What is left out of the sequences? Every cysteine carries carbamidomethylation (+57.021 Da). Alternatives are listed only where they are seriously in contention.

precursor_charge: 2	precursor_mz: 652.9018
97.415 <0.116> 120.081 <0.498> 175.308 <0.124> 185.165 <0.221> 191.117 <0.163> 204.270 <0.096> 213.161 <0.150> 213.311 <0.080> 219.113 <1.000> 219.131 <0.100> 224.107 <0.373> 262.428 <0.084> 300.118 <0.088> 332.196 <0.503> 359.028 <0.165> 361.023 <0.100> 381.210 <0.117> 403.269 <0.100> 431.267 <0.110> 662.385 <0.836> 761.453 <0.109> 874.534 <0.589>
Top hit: FALVIVPAISFK (99%)
Modifications: none | Share of listed intensity explained: 70% | Bond coverage: 6 of 11 | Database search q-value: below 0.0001 | Source protein: Piwi domain-containing protein (NVIE_009060, A0A060HNJ0) | Position in protein: 482-493 | Protein's organism: Nitrososphaera viennensis | Neutral mass: 1303.789 Da | Residues the ladder does not order: F1-A2, P7-I9, S10-K12
What each peak is: {"381.210": "y3", "662.385": "y6", "761.453": "y7", "874.534": "y8", "219.113": "b2", "332.196": "b3", "431.267": "b4", "191.117": "a2", "403.269": "a4", "120.081": "imm. F"}

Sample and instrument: The biological material was derived from Nitrososphaera viennensis EN76. Recorded for this sample: strain: EN76; material: cells; treatment: copper limitation (TETA chelator); time: 13 days; extract: TRIzol protein extract. Digestion of the proteins employed trypsin. The measurements were made on Q Exactive Plus. The software merged each recognised isotope cluster into one peak at charge 1.